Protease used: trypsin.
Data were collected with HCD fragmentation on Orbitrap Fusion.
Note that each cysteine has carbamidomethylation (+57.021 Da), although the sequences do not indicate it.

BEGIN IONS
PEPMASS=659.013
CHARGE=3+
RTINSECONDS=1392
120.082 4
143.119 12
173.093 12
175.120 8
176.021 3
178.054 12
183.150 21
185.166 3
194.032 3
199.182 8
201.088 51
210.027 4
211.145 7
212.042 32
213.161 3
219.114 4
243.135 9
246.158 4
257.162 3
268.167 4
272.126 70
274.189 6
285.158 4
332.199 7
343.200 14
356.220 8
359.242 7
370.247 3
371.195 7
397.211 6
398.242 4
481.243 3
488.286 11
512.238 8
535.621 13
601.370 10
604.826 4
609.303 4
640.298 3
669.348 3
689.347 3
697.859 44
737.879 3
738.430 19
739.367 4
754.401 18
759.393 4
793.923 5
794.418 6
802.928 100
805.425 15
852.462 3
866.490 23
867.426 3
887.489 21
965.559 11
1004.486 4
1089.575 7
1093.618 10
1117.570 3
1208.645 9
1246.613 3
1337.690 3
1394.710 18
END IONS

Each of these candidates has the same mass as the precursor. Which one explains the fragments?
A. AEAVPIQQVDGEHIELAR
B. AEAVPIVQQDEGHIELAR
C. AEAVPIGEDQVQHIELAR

Candidate C: AEAVPIGEDQVQHIELAR.

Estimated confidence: 99%
Identified fragments:
a2	173.09
y1	175.12
int. PI-CO	183.15
b2	201.09
int. PI	211.15
int. IE	243.14
y2	246.16
int. AVP	268.17
b3	272.13
a4	343.20
int. IEL	356.22
y3	359.24
b4	371.20
int. EAVP	397.21
y4	488.29
int. PIGED	512.24
y5	601.37
y10²⁺	604.83
int. PIGEDQ	640.30
y11²⁺	669.35
y12-NH3²⁺	689.35
y12²⁺	697.86
y6	738.43
y13²⁺	754.40
y14-H2O²⁺	793.92
y14-NH3²⁺	794.42
y14²⁺	802.93
y15²⁺	852.46
y7	866.49
y8	965.56
y9	1093.62
y10	1208.65
y11	1337.69
y12	1394.71